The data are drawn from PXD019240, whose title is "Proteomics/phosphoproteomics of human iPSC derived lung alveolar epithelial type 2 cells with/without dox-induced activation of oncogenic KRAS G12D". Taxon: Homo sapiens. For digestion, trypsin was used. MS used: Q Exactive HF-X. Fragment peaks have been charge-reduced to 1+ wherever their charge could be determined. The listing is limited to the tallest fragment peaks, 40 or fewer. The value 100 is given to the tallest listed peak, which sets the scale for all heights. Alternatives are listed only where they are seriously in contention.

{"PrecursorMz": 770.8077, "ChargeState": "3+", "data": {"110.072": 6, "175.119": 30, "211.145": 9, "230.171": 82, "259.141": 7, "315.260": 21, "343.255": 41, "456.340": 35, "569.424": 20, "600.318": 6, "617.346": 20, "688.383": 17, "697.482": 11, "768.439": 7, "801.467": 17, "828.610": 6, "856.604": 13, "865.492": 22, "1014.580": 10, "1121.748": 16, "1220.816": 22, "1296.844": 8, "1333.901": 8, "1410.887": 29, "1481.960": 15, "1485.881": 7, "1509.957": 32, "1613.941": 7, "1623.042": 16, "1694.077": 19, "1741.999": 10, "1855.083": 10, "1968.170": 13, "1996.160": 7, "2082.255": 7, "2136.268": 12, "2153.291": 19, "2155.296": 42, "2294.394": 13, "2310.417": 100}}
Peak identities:
- y1, 175.119
- internal PL, 211.145
- whole tag, 230.171
- y2-17, 259.141
- a1, 315.260
- b1, 343.255
- b2, 456.340
- b3, 569.424
- y5-17, 600.318
- y5, 617.346
- y6, 688.383
- b4, 697.482
- y7, 801.467
- y9, 1014.580
- b7, 1296.844
- b8, 1410.887
- a9, 1481.960
- y11, 1485.881
- b9, 1509.957
- y12, 1613.941
- b10, 1623.042
- b11, 1694.077
- y13, 1741.999
- y14, 1855.083
- y15, 1968.170
- prec, 2310.417
Best match: [+229.1629]-LLIQQNK[+229.1629]NVIAPLMTR (prob. 0.99)
Theoretical neutral mass: 2309.4023 Da | Precursor mass error: -0.4 ppm | Matched intensity: 75% | Backbone bonds with an ion: 11 of 15 | Observed mass: 2309.401 Da | Residues the ladder does not order: N6-K7, P12-T15